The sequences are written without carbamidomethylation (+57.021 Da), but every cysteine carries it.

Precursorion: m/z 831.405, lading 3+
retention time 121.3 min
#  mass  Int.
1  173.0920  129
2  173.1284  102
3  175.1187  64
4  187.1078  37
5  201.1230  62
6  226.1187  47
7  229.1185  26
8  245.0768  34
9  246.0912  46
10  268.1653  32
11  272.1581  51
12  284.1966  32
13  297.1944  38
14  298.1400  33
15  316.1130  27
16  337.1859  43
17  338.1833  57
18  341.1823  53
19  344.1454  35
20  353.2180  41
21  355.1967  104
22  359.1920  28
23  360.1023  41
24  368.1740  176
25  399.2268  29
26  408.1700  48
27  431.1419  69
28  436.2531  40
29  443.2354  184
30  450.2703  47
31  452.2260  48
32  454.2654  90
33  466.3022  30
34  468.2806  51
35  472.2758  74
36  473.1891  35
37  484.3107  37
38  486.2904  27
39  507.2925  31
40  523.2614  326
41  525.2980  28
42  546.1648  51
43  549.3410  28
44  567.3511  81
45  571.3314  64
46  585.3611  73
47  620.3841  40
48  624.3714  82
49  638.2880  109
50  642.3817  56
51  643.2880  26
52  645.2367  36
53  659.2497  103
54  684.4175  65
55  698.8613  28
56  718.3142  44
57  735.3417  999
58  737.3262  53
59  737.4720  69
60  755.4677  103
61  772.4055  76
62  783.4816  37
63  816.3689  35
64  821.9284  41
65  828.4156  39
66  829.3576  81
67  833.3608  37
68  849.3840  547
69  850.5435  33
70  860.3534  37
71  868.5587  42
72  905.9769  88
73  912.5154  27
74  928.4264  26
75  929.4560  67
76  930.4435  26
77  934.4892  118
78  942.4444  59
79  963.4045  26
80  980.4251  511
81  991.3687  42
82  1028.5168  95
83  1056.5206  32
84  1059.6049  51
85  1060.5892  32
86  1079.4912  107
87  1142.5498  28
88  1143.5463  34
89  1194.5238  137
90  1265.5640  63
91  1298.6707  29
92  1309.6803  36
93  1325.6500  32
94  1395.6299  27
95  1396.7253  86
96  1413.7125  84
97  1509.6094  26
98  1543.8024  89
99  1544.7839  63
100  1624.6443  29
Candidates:
1. TAVSLLGLLDDEADVMNPDANYR, almost certain, 99%
Monoisotopic mass: 2491.1901 Da
Bonds covered: 19 of 22
Taxon: Bacillus atrophaeus
Measured neutral mass: 2491.193 Da
Stretches of unproven order: T1-A2, D10-E12
Fragment annotation:
| m/z | ion |
|---|---|
| 173.0920 | b2 |
| 173.1284 | SL-28 internal |
| 175.1187 | y1 |
| 187.1078 | VS internal |
| 201.1230 | SL internal |
| 229.1185 | LD internal |
| 245.0768 | DE internal |
| 246.0912 | MN internal |
| 272.1581 | b3 |
| 284.1966 | LLG internal |
| 316.1130 | DEA internal |
| 338.1833 | y2 |
| 341.1823 | b4-18 |
| 344.1454 | LDD internal |
| 359.1920 | b4 |
| 360.1023 | DDE internal |
| 368.1740 | y6(2+) |
| 399.2268 | GLLD internal |
| 431.1419 | DDEA internal |
| 452.2260 | y3 |
| 454.2654 | b5-18 |
| 472.2758 | b5 |
| 473.1891 | LDDE internal |
| 523.2614 | y4 |
| 567.3511 | b6-18 |
| 585.3611 | b6 |
| 624.3714 | b7-18 |
| 638.2880 | y5 |
| 642.3817 | b7 |
| 718.3142 | y6-17 |
| 735.3417 | y6 |
| 755.4677 | b8 |
| 849.3840 | y7 |
| 850.5435 | b9-18 |
| 868.5587 | b9 |
| 963.4045 | y8-17 |
| 980.4251 | y8 |
| 1079.4912 | y9 |
| 1194.5238 | y10 |
| 1265.5640 | y11 |
| 1298.6707 | b13 |
| 1413.7125 | b14 |
| 1624.6443 | y14 |

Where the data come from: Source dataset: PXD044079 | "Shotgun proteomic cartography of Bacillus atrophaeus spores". Sample from Bacillus atrophaeus ATCC 9372. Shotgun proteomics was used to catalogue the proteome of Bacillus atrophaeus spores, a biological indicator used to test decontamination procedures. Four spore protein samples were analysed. Proteins were cut into peptides with trypsin. Which instrument? Q Exactive HF.